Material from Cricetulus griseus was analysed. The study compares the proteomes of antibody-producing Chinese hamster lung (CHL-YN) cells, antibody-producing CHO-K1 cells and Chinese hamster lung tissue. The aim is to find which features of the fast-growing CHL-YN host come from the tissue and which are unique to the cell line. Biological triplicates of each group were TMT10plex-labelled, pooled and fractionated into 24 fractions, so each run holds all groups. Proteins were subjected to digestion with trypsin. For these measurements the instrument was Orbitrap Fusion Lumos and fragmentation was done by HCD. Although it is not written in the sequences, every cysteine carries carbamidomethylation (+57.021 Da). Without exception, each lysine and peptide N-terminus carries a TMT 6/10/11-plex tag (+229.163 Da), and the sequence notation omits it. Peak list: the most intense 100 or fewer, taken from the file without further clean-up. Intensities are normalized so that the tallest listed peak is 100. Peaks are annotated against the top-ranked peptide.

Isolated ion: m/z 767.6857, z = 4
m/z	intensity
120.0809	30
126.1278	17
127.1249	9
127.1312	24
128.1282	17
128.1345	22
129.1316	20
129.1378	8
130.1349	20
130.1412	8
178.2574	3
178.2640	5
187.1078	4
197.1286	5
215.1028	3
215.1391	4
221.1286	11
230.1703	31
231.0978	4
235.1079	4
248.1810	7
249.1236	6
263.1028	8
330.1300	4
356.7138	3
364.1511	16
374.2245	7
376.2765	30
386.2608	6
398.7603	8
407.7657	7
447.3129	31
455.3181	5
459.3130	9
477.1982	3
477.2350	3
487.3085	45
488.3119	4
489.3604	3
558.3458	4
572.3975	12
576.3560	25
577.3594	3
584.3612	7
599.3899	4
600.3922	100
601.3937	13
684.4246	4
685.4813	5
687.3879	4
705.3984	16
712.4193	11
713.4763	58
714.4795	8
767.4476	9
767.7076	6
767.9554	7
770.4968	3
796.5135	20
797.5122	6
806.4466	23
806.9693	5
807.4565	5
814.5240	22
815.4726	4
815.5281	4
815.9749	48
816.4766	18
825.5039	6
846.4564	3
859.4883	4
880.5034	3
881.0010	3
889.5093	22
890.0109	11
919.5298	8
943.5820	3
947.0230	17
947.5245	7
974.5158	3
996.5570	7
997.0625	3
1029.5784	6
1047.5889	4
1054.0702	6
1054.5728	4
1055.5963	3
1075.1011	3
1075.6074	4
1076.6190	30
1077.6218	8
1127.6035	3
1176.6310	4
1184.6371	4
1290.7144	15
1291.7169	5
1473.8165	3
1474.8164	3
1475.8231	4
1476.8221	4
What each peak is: 376.2765 (y1), 447.3129 (y2), 576.3560 (y3), 705.3984 (y4), 806.4466 (y5), 919.5298 (y6), 1047.5889 (y7), 1176.6310 (y8), 815.9749 (y10++), 889.5093 (y11++), 947.0230 (y12++), 996.5570 (y13++), 1054.0702 (y14++), 1127.6035 (y15++), 374.2245 (b2), 487.3085 (b3), 600.3922 (b4), 713.4763 (b5), 814.5240 (b6), 1076.6190 (b8), 1290.7144 (b10), 1075.1011 (b15++), 558.3458 (y3-H2O), 687.3879 (y4-H2O), 1029.5784 (y7-H2O), 806.9693 (y10-H2O++), 880.5034 (y11-H2O++), 796.5135 (b6-H2O), 943.5820 (b7-H2O), 459.3130 (a3), 572.3975 (a4), 685.4813 (a5), 187.1078 (internal-DV-CO), 197.1286 (internal-IT-H2O), 215.1028 (internal-DV), 215.1391 (internal-IT), 221.1286 (internal-TF-CO), 231.0978 (internal-TE), 235.1079 (internal-FD-CO), 249.1236 (internal-TF), 263.1028 (internal-FD), 330.1300 (internal-DVD), 364.1511 (internal-TFD), 455.3181 (internal-PK), 477.1982 (internal-FDVD), 477.2350 (internal-ITFD), 584.3612 (internal-PKE), 712.4193 (internal-PKEQ), 825.5039 (internal-PKEQL), 120.0809 (imm(F)), 230.1703 (cleaved tag), 126.1278 (tag reporter), 127.1249 (tag reporter), 127.1312 (tag reporter), 128.1282 (tag reporter), 128.1345 (tag reporter), 129.1316 (tag reporter), 129.1378 (tag reporter), 130.1349 (tag reporter), 130.1412 (tag reporter), 488.3119 (b3 M+1), 577.3594 (y3 M+1), 601.3937 (b4 M+1), 714.4795 (b5 M+1), 797.5122 (b6-H2O M+1), 807.4565 (y5 M+1), 815.5281 (b6 M+1), 816.4766 (y10++ M+1), 881.0010 (y11-H2O++ M+1), 890.0109 (y11++ M+1), 947.5245 (y12++ M+1), 997.0625 (y13++ M+1), 1054.5728 (y14++ M+1), 1075.6074 (b15++ M+1), 1077.6218 (b8 M+1), 1291.7169 (b10 M+1)
Proposed peptide: GSLIITFDVDFPKEQLTEEAK
Reliability: high, 99%
Other candidates: -
PTMs: only the fixed ones
Calculated mass: 3066.7098 Da
Precursor error: +1.3 ppm
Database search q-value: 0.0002
Measured neutral mass: 3066.714 Da